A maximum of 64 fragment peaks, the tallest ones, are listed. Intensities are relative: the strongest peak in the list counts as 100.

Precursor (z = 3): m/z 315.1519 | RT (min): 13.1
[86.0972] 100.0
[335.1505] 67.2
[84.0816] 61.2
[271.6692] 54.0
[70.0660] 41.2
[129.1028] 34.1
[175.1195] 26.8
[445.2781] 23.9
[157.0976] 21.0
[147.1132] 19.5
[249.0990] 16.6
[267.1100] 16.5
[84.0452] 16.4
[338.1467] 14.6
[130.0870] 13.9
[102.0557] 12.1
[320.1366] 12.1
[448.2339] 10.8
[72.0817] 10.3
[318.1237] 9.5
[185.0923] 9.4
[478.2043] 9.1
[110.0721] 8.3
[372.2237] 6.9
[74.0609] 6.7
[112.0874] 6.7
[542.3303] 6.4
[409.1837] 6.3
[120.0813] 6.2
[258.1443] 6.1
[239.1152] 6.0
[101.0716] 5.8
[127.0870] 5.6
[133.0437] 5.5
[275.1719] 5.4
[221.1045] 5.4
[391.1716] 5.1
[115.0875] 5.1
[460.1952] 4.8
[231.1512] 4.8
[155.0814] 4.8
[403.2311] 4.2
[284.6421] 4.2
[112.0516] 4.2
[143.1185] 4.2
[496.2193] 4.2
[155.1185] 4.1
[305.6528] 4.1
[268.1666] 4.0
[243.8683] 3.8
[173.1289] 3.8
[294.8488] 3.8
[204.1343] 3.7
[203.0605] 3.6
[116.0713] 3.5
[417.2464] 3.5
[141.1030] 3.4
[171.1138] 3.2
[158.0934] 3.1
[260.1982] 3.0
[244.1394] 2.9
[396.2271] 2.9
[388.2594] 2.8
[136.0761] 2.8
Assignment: EHAASLC(cam)R
Confidence: confident, 99%
Alternative assignments: none
Mods: carbamidomethylation on C7 | Chemical formula: C37H62N14O13S | Calculated monoisotopic mass: 942.4341 Da | Mass error: -0.3 ppm | Explained intensity: 45% | From protein: COMM domain-containing protein 4 (COMMD4, Q9H0A8) | Organism: Homo sapiens | Measured neutral mass: 942.434 Da
Ions assigned:
immonium L/I	86.0972
y2	335.1505
y1	175.1195
b2-H2O	249.0990
b2	267.1100
immonium E-H2O	84.0452
b3	338.1467
a1	102.0557
b3-H2O	320.1366
y3	448.2339
y2-NH3	318.1237
b5-H2O	478.2043
immonium H	110.0721
immonium R-NH3	112.0874
b4	409.1837
a2	239.1152
immonium C(cam)	133.0437
b4-H2O	391.1716
b5	496.2193
y1-NH3	158.0934

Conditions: Derived from Homo sapiens. Experimental condition: time: 7 h; method: label-free. Proteolysis was carried out with trypsin. Fragmented by HCD.